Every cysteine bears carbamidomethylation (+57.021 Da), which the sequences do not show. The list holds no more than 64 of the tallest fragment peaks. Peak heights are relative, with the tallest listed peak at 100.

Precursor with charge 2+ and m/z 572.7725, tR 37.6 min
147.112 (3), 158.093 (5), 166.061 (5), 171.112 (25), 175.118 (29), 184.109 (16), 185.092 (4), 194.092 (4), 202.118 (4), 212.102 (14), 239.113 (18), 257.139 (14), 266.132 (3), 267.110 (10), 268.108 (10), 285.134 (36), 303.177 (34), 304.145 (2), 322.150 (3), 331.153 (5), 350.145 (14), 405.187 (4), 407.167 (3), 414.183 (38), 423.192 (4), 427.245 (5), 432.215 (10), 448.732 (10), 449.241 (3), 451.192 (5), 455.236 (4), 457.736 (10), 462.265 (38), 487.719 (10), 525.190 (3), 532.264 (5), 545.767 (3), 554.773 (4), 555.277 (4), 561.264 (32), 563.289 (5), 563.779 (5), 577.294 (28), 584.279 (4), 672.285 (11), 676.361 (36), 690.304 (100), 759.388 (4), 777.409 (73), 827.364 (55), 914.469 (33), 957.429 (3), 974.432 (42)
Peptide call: AVFHEEEQR
How sure: confident
Other possibilities: nothing close
Mods: none
Error: -0.4 ppm
Cleavages seen: 7 of 8
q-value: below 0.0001
Taxon: Homo sapiens
Interpreted peaks:
  175.118 y1+
  303.177 y2+
  432.215 y3+
  561.264 y4+
  690.304 y5+
  827.364 y6+
  414.183 y6++
  974.432 y7+
  487.719 y7++
  171.112 b2+
  455.236 b4+
  584.279 b5+
  158.093 y1-NH3+
  672.285 y5-H2O+
  427.245 a4+
  239.113 HE-CO internal
  257.139 FH-CO internal
  267.110 HE internal
  285.134 FH internal
  525.190 HEEE internal

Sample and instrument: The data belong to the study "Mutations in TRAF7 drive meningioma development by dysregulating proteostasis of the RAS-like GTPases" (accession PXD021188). The material is from Homo sapiens. The sample: material: primary meningeal cells; extract: tryptic digest, total proteome. Digestion protease: trypsin. The spectra were recorded on Q Exactive HF.